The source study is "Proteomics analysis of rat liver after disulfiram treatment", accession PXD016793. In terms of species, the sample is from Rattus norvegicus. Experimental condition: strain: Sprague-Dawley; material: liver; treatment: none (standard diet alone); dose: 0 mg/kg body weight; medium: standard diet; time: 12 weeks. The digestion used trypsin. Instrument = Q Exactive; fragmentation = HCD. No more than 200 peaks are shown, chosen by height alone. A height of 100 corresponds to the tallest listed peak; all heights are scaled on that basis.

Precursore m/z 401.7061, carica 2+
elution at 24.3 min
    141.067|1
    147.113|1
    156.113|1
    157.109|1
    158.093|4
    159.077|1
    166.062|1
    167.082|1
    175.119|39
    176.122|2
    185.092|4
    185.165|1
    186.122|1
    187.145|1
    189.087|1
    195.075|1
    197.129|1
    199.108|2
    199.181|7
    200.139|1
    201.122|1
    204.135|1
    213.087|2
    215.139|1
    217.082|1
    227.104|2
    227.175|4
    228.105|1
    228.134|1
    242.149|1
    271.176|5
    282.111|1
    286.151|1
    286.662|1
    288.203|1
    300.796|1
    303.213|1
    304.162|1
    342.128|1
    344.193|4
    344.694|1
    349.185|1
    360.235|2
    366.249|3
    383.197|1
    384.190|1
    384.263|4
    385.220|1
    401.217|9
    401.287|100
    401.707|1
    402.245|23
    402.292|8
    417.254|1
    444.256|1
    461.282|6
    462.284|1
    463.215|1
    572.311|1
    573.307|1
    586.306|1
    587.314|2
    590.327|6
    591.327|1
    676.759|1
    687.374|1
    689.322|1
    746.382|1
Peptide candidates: {"DPETGKR": "near certain, 99%"}
Molecular formula: C32H55N11O13; Calculated mass: 801.3981 Da; Share of listed intensity explained: 31%; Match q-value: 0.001; Protein match: Regucalcin (Rgn, Q03336)
Annotated peaks:
ion	m/z
y_1	175.12
y_4	461.28
y_5	590.33
a_2	185.09
y_6^2	344.19
y_1-NH3	158.09
internal-PE-CO	199.11
b_2	213.09
y_3	360.24
internal-PE	227.10
y_1 13C	176.12
y_5 13C	591.33
y_6^2 13C	344.69
y_4 13C	462.28
y_2	303.21
y_5-H2O	572.31
b_2-H2O	195.08
y_6	687.37
y_5-H2O^2	286.66
p^2	401.71
b_3	342.13
y_1-H2O	157.11
internal-TG	159.08
internal-GK	186.12
y_4-NH3	444.26
internal-PE 13C	228.11
internal-TG-H2O	141.07